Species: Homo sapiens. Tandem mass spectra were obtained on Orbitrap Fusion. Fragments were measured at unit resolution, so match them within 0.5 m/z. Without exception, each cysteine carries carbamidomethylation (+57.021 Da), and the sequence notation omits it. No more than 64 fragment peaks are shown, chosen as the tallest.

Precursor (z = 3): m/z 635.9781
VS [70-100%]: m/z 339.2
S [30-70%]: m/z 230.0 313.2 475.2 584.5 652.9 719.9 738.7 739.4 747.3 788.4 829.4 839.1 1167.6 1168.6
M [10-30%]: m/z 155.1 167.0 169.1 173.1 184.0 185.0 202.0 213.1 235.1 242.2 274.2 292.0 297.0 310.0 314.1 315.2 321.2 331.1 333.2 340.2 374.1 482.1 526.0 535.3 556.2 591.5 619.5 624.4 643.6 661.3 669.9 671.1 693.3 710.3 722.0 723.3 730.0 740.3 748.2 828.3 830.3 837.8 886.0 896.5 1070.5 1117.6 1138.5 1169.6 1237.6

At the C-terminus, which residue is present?
It is lysine (K).

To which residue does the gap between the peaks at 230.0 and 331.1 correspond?
That is a gap of 101.1, so it matches threonine (T) (residue mass 101.0).

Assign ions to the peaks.
155.1 (y1 +K[Label:13C(6)15N(2)]); 242.2 (y2 +S); 339.2 (y3 +P); 475.2 (y4 +K[Label:13C(6)15N(2)]); 1070.5 (y9); 1167.6 (y10 +P); 584.5 (y10++); 652.9 (y11++ +H); 710.3 (y12++ +D); 738.7 (y13++ +G); 788.4 (y14++ +V); 526.0 (y14+++); 839.1 (y15++ +T); 896.5 (y16++ +D); 230.0 (b2 +ND); 331.1 (b3 +T); 730.0 (y13-H2O++); 313.2 (b3-H2O); 202.0 (a2); 1168.6 (y10 iso1)

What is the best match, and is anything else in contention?
NDTVGDHPAQMQHK[Label:13C(6)15N(2)]PSK[Label:13C(6)15N(2)] (prob. 99%)

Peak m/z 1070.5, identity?
m/z 1070.5 is assigned as y9, that is, the last 9 residues (AQMQHKPSK), charge 1+.